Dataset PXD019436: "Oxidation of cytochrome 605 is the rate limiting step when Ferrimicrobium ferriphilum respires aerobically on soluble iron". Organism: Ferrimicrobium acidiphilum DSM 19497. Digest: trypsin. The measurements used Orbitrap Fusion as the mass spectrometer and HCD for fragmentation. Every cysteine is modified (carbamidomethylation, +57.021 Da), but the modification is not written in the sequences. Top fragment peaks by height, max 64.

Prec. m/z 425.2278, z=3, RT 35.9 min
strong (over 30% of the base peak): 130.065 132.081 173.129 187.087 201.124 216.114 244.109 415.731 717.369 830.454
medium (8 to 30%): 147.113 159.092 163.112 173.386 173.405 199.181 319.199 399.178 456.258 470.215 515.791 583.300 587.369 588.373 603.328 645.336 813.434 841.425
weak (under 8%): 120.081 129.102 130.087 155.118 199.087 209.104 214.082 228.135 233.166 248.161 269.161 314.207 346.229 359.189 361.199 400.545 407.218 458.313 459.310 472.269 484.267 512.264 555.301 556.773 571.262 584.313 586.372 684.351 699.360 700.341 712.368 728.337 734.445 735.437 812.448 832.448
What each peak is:
y1: 147.113
y2: 248.161
y3: 319.199
y4: 456.258
y5: 603.328
y6: 717.369
y6++: 359.189
y7: 830.454
y7++: 415.731
y8++: 472.269
y9++: 515.791
b2: 244.109
y1-H2O: 129.102
y1-NH3: 130.087
y6-H2O: 699.360
y6-NH3: 700.341
y7-H2O: 812.448
y7-NH3: 813.434
y7-NH3++: 407.218
a2: 216.114
internal SL-CO: 173.129
internal SL: 201.124
internal HA: 209.104
internal IN: 228.135
internal SLI: 314.207
internal NFH: 399.178
internal NFHA: 470.215
internal INFH: 512.264
F immonium: 120.081
W immonium: 159.092
Leading candidate: GWSLINFHATK [confident, 99%]
Elemental formula: C60H88N16O15; Monoisotopic mass: 1272.6615 Da; Matched intensity: 65%; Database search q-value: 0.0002; Source protein: cytochrome-c oxidase (ctaC2, A0A0D8FR91); Organism: Ferrimicrobium acidiphilum; Observed mass: 1272.662 Da; Order not shown by the fragments: G1-W2